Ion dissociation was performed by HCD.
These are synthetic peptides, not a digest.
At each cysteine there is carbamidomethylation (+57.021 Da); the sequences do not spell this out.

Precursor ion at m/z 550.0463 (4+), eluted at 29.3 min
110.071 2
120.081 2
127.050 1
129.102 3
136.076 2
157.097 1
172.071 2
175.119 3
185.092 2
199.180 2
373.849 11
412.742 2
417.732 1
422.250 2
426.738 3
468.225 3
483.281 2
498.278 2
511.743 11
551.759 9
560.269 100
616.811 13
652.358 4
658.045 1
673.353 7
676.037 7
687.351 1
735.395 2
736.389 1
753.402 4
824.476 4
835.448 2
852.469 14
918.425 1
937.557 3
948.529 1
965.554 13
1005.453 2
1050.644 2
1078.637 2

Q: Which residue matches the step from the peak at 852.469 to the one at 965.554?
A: Difference 113.085, in line with leucine or isoleucine (L/I) (residue mass 113.084).

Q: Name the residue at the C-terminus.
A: Arginine (R)

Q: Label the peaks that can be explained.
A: 175.119 (y1), 468.225 (y8++), 511.743 (y9++), 560.269 (y10++), 373.849 (y10+++), 616.811 (y11++), 673.353 (y12++), 652.358 (y18+++), 676.037 (y19+++), 172.071 (b2), 498.278 (b5), 753.402 (b8), 852.469 (b9), 426.738 (b9++), 965.554 (b10), 483.281 (b10++), 1078.637 (b11), 687.351 (y6-NH3), 918.425 (y8-NH3), 1005.453 (y9-NH3), 551.759 (y10-NH3++), 735.395 (b8-H2O), 835.448 (b9-NH3), 417.732 (b9-H2O++), 948.529 (b10-NH3), 824.476 (a9), 937.557 (a10), 1050.644 (a11), 157.097 (int(PS-CO)), 185.092 (int(PS))

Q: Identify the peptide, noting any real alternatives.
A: {"GNAVRPASVLLPSACGQRTSR": 0.99}